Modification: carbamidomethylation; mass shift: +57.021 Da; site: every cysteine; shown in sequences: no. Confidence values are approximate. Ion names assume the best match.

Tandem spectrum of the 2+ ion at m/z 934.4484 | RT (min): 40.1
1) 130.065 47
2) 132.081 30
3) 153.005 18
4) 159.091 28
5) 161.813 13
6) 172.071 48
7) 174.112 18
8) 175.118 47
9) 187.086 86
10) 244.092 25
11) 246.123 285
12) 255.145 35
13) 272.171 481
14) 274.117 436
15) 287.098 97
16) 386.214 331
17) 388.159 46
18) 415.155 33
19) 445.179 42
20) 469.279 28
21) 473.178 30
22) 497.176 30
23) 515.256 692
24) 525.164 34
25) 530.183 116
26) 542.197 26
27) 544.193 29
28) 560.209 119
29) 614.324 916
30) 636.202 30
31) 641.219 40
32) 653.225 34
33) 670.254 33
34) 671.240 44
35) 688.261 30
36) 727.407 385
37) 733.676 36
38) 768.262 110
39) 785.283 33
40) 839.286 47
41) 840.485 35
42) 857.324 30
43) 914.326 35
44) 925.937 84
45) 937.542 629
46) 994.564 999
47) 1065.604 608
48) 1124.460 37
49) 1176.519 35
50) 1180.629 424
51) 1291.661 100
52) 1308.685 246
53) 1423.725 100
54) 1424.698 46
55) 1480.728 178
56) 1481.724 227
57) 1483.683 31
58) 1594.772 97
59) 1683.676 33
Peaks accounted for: y1 (175.118), y2 (272.171), y3 (386.214), y4 (515.256), y5 (614.324), y6 (727.407), y7 (840.485), y8 (937.542), y8++ (469.279), y9 (994.564), y10 (1065.604), y11 (1180.629), y12 (1308.685), y13 (1423.725), y14 (1480.728), y15 (1594.772), b2 (274.117), b3 (388.159), b4 (445.179), b5 (560.209), b6 (688.261), y2-NH3 (255.145), y12-NH3 (1291.661), b5-H2O (542.197), b6-H2O (670.254), b6-NH3 (671.240), b7-H2O (785.283), b9-NH3 (914.326), b11-NH3 (1124.460), a2 (246.123), precursor-NH3++ (925.937), internal NG (172.071), internal DQ (244.092), internal NGD (287.098), internal NGDQ (415.155), internal WNGD (473.178), imm(W) (159.091), y14 M+1 (1481.724)
Best candidate: SWNGDQDAGPLLVENPR (high, 99%)
Molecular formula: C80H122N24O28
Calculated mass: 1866.8860 Da
Error: -2.0 ppm
Backbone bonds with an ion: 15 of 16
Protein: Neuroligin-3 (NLGN3, Q9NZ94)
Residues: 686-702
Residues whose order the peaks leave open: S1-W2

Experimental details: The sample derives from Homo sapiens. Peptides were fragmented with HCD.